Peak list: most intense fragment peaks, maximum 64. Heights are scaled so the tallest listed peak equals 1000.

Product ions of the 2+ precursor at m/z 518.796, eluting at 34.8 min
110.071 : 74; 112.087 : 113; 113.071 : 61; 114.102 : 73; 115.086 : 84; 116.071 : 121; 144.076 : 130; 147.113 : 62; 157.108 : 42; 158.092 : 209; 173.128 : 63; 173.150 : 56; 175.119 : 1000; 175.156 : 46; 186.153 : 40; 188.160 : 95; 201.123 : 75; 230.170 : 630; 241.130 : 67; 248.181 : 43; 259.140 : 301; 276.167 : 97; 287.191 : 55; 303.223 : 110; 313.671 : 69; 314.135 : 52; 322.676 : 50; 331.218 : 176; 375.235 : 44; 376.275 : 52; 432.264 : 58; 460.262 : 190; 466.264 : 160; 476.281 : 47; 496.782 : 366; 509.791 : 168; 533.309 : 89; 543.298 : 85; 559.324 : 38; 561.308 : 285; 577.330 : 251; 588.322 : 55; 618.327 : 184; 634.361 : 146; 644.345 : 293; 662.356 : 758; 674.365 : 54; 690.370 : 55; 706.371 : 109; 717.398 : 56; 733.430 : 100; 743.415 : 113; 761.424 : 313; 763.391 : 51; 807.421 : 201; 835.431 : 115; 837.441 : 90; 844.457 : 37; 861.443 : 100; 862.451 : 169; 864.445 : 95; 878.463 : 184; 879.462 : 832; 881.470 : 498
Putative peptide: [+229.1629]-TETTVTR
Confidence: confident, 99%
Other candidates: none in contention
Modified residues: a TMT 6/10/11-plex tag on the N-terminus; Molecular formula: C40[13C]4H78N11[15N]O16; Bond coverage: 6 of 6; Protein: HCLS1-associated protein X-1 (HAX1, O00165); Protein positions: 236-242; Organism: Homo sapiens
Ion assignments: 112.087: imm(R-NH3), 157.108: y1-H2O, 158.092: y1-NH3, 173.128: int TV-CO, 175.119: y1, 201.123: int TV, 230.170: tag ion, 259.140: y2-NH3, 276.167: y2, 303.223: a1, 331.218: b1, 375.235: y3, 432.264: a2, 460.262: b2, 476.281: y4, 509.791: precursor-H2O(2+), 533.309: a3, 543.298: b3-H2O, 559.324: y5-H2O, 561.308: b3, 577.330: y5, 634.361: a4, 644.345: b4-H2O, 662.356: b4, 706.371: y6, 733.430: a5, 743.415: b5-H2O, 761.424: b5, 844.457: b6-H2O

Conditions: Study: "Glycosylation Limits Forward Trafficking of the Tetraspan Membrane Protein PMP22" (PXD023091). Sample organism: Homo sapiens. Recorded for this sample: strain: HEK293; material: cell lysate; treatment: anti-myc co-immunoprecipitation (PMP22 bait); extract: anti-myc immunoprecipitate; method: TMT 6-plex, MudPIT LC-MS/MS. The protease used was trypsin. Peptide fragmentation: HCD.